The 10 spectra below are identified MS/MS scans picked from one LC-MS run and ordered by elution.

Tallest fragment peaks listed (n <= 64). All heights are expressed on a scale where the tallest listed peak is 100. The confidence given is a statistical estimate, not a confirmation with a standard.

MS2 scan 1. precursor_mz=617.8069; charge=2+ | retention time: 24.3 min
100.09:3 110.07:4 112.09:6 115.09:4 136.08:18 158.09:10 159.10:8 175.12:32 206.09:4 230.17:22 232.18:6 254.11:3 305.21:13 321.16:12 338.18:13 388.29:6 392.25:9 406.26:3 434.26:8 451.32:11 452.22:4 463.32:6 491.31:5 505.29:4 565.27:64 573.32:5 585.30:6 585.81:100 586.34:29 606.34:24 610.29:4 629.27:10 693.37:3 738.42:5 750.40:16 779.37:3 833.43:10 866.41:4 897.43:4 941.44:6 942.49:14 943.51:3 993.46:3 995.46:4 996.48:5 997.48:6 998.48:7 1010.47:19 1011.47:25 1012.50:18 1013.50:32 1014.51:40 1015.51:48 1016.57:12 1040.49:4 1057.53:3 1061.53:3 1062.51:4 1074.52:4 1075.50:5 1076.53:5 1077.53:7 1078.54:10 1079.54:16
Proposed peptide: (tmtpro)-SVDSGM(ox)YR
Estimated confidence: 99%
Other candidates: n/a
Error: +0.7 ppm
Explained intensity: 44%
Backbone bonds with an ion: 7 of 7
Residues the ladder does not order: none
Assignments: y1 (175.12) | y2 (338.18) | y5 (629.27) | b1 (392.25) | b2 (491.31) | b3 (606.34) | b4 (693.37) | b5 (750.40) | b6 (897.43) | y1-NH3 (158.09) | y2-NH3 (321.16) | y5-CH4SO (565.27) | y7-CH4SO (779.37) | b6-CH4SO (833.43) | a2 (463.32) | parent-CH4SO^2 (585.81) | immonium R-NH3 (112.09) | immonium Y (136.08) | cleaved tag (305.21)

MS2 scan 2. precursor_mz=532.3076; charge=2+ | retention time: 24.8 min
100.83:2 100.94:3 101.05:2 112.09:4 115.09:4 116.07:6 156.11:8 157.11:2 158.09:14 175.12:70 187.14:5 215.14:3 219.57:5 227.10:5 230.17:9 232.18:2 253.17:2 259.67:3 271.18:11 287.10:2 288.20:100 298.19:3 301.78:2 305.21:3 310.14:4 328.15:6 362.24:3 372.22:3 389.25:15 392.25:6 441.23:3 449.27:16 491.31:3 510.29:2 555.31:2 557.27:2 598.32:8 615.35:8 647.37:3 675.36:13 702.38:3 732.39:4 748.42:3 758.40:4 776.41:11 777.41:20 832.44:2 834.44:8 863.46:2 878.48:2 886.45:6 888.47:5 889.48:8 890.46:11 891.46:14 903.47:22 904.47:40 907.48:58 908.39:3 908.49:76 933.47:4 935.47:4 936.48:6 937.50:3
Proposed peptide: (tmtpro)-GSPETLR
Estimated confidence: 98%
Other candidates: n/a
Error: +1.2 ppm
Explained intensity: 47%
Backbone bonds with an ion: 5 of 6
Residues the ladder does not order: P3-E4
Assignments: y1 (175.12) | y2 (288.20) | y3 (389.25) | y5 (615.35) | y6 (702.38) | b1 (362.24) | b2 (449.27) | b4 (675.36) | b5 (776.41) | y1-H2O (157.11) | y1-NH3 (158.09) | y2-NH3 (271.18) | y3-NH3 (372.22) | y5-NH3 (598.32) | b5-H2O (758.40) | a4 (647.37) | a5 (748.42) | internal TL-CO (187.14) | internal TL (215.14) | internal PE (227.10) | internal PET-H2O (310.14) | internal PET (328.15) | internal PETL (441.23) | immonium R-NH3 (112.09) | cleaved tag (305.21)

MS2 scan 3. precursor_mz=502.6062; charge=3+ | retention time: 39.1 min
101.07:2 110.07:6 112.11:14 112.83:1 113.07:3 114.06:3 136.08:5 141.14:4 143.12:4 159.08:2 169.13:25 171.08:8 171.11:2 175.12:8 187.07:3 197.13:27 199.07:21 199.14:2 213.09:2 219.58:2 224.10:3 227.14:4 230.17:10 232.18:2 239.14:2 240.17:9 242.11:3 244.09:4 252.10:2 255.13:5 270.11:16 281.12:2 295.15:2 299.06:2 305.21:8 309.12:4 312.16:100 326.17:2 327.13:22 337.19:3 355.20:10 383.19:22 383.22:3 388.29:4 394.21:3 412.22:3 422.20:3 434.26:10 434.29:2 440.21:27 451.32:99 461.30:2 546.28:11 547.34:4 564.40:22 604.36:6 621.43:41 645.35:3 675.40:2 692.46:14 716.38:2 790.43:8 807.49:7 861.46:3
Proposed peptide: (tmtpro)-EIGADAVYAHR
Estimated confidence: 90%
Other candidates: n/a
Error: +0.6 ppm
Explained intensity: 12%
Backbone bonds with an ion: 9 of 10
Residues the ladder does not order: A9-H10
Assignments: y1 (175.12) | y3 (383.22) | y4 (546.28) | y5 (645.35) | y6 (716.38) | b1 (434.26) | b2 (547.34) | b3 (604.36) | b4 (675.40) | b5 (790.43) | b6 (861.46) | y2-NH3 (295.15) | immonium H (110.07) | immonium Y (136.08) | cleaved tag (305.21)

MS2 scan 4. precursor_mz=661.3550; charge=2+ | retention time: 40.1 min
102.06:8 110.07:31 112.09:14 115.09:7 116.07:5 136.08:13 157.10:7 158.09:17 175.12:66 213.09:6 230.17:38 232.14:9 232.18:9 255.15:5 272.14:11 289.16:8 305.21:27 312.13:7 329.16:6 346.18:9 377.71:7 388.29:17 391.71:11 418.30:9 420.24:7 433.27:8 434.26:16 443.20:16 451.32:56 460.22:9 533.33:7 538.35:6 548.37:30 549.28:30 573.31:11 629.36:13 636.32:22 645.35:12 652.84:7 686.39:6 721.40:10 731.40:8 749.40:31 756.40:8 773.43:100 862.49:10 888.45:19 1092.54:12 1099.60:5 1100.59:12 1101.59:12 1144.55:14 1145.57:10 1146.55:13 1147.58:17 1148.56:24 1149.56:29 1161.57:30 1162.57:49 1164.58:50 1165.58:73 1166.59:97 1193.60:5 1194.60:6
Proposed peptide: (tmtpro)-EDSILNGNR
Estimated confidence: 99%
Other candidates: n/a
Error: -0.3 ppm
Explained intensity: 38%
Backbone bonds with an ion: 8 of 8
Residues the ladder does not order: none
Assignments: y1 (175.12) | y2 (289.16) | y3 (346.18) | y4 (460.22) | y5 (573.31) | y6 (686.39) | y7 (773.43) | y8 (888.45) | b1 (434.26) | b2 (549.28) | b3 (636.32) | b4 (749.40) | b5 (862.49) | b8 (1147.58) | y1-NH3 (158.09) | y2-NH3 (272.14) | y3-NH3 (329.16) | y4-NH3 (443.20) | y7-NH3 (756.40) | a4 (721.40) | parent-NH3^2 (652.84) | immonium E (102.06) | immonium R-NH3 (112.09) | cleaved tag (305.21)

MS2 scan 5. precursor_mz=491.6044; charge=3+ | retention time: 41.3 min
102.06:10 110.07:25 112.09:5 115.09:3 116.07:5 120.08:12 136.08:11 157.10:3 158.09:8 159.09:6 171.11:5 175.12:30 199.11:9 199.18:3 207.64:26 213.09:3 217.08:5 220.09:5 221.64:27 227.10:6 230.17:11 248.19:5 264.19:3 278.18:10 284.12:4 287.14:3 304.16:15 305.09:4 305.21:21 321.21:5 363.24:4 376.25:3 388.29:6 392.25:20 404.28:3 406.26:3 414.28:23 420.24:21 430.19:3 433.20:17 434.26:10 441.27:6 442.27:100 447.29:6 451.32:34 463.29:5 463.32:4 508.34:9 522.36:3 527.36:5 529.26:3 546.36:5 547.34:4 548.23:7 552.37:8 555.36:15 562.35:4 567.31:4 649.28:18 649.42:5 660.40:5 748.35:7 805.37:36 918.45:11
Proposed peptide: (tmtpro)-HLLGVTDEER
Estimated confidence: 99%
Other candidates: n/a
Error: -2.8 ppm
Explained intensity: 58%
Backbone bonds with an ion: 9 of 9
Residues the ladder does not order: none
Assignments: y1 (175.12) | y2 (304.16) | y3 (433.20) | y4 (548.23) | y5 (649.28) | y6 (748.35) | y7 (805.37) | y8 (918.45) | b1 (442.27) | b1^2 (221.64) | b2 (555.36) | b2^2 (278.18) | b4^2 (363.24) | y1-NH3 (158.09) | y2-NH3 (287.14) | a1 (414.28) | a2 (527.36) | internal GV (157.10) | internal LG (171.11) | internal TD (217.08) | immonium E (102.06) | immonium H (110.07) | immonium R-NH3 (112.09) | cleaved tag (305.21)

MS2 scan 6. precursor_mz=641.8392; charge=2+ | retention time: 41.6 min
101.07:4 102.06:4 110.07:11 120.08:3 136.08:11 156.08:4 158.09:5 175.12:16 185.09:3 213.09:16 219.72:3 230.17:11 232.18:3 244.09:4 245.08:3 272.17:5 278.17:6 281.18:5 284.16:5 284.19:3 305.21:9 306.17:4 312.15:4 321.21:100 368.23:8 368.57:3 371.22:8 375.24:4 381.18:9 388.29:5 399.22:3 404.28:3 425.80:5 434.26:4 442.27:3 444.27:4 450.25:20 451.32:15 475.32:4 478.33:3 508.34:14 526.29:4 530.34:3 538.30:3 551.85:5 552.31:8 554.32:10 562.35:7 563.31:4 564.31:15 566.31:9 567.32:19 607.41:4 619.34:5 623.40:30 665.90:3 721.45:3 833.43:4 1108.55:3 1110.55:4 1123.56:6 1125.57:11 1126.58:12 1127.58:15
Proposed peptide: (tmtpro)-ENAVDQFR
Estimated confidence: 90%
Other candidates: n/a
Error: +0.0 ppm
Explained intensity: 14%
Backbone bonds with an ion: 4 of 7
Residues the ladder does not order: N2-A3, V4-D5, Q6-F7
Assignments: y1 (175.12) | y3 (450.25) | b1 (434.26) | b3 (619.34) | b5 (833.43) | b7 (1108.55) | y1-NH3 (158.09) | immonium Q (101.07) | immonium E (102.06) | immonium F (120.08) | cleaved tag (305.21)

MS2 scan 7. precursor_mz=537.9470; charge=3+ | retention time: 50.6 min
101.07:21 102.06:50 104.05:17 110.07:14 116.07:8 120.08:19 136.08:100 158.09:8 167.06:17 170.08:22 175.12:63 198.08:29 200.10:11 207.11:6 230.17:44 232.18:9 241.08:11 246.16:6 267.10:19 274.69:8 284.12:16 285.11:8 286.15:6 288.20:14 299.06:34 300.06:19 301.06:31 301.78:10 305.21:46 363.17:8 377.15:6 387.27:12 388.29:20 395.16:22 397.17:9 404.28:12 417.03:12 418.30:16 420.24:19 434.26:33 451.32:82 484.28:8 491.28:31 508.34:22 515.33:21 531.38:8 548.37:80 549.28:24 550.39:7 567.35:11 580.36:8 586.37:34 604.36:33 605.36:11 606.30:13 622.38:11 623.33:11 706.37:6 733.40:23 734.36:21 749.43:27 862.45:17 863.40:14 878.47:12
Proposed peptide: (tmtpro)-EDGQEYAQVLR
Estimated confidence: 99%
Other candidates: n/a
Error: -2.1 ppm
Explained intensity: 39%
Backbone bonds with an ion: 10 of 10
Residues the ladder does not order: none
Assignments: y1 (175.12) | y2 (288.20) | y3 (387.27) | y4 (515.33) | y5 (586.37) | y6 (749.43) | y7 (878.47) | b1 (434.26) | b2 (549.28) | b3 (606.30) | b4 (734.36) | b5 (863.40) | y1-NH3 (158.09) | a4 (706.37) | internal YAQ (363.17) | immonium Q (101.07) | immonium E (102.06) | immonium Y (136.08) | cleaved tag (305.21)

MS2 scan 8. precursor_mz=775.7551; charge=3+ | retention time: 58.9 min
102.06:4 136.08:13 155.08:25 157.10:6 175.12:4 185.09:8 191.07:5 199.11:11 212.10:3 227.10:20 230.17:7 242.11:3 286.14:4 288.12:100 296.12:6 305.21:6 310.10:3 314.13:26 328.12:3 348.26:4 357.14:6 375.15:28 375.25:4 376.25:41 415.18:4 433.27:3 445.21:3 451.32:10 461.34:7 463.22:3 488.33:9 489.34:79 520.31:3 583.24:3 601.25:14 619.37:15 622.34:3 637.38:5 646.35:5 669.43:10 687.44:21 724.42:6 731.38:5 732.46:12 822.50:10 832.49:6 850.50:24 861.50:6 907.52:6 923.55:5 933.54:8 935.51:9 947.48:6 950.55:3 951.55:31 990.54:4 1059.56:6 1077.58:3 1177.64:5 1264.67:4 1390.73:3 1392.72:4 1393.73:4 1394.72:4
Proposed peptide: (tmtpro)-QSVIEESVVDPNSGEK(tmtpro)
Estimated confidence: 90%
Other candidates: n/a
Error: +3.4 ppm
Explained intensity: 13%
Backbone bonds with an ion: 11 of 15
Residues the ladder does not order: V8-D10, P11-N12, G14-E15
Assignments: y1 (451.32) | y3 (637.38) | y4 (724.42) | y6 (935.51) | b1 (433.27) | b2 (520.31) | b3 (619.37) | b4 (732.46) | b5 (861.50) | b6 (990.54) | b7 (1077.58) | b10 (1390.73) | b7-H2O (1059.56) | immonium E (102.06) | cleaved tag (305.21)

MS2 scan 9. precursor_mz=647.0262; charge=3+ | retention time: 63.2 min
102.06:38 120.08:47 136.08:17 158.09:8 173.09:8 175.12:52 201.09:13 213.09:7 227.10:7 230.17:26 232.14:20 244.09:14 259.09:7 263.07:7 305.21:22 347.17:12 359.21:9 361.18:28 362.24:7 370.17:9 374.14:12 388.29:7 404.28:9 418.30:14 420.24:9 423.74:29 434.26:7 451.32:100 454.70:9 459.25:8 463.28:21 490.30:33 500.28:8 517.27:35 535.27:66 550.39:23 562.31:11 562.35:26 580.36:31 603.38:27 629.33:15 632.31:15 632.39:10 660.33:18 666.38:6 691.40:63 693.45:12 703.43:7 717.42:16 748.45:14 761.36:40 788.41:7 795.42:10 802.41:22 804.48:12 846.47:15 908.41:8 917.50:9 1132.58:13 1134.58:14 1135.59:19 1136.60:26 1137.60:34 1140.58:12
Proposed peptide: (tmtpro)-GQINEAEEALEK(tmtpro)
Estimated confidence: 99%
Other candidates: n/a
Error: +0.6 ppm
Explained intensity: 28%
Backbone bonds with an ion: 9 of 11
Residues the ladder does not order: E7-A9
Assignments: y1 (451.32) | y2 (580.36) | y3 (693.45) | b1 (362.24) | b2 (490.30) | b3 (603.38) | b4 (717.42) | b5 (846.47) | b6 (917.50) | y2-H2O (562.35) | y9-NH3^2 (660.33) | immonium E (102.06) | cleaved tag (305.21)

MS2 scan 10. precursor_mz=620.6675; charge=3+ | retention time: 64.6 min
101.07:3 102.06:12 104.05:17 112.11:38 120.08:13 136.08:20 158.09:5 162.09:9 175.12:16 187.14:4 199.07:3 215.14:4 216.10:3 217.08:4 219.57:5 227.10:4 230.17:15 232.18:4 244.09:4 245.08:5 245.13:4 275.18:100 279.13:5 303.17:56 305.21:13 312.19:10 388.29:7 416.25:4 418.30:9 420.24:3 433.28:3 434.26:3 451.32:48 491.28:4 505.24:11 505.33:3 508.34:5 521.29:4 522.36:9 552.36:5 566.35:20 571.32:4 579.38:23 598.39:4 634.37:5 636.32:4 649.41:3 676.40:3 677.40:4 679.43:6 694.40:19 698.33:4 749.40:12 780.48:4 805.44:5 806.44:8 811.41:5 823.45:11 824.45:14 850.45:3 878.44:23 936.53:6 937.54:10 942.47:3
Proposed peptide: (tmtpro)-LSEDEMATIDK(tmtpro)
Estimated confidence: 99%
Other candidates: n/a
Error: -2.0 ppm
Explained intensity: 25%
Backbone bonds with an ion: 9 of 10
Residues the ladder does not order: M6-A7
Assignments: y1 (451.32) | y2 (566.35) | y3 (679.43) | y4 (780.48) | b1 (418.30) | b2 (505.33) | b3 (634.37) | b4 (749.40) | b5 (878.44) | immonium E (102.06) | immonium M (104.05) | cleaved tag (305.21)

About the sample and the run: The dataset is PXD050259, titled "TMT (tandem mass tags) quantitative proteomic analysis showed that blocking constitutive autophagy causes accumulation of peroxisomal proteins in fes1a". Material from Arabidopsis thaliana was analysed. Recorded for this sample: material: seedlings; medium: MS solid medium. The peptides come from proteins digested with trypsin. Instrument used: Q Exactive HF. Fragmentation used: HCD.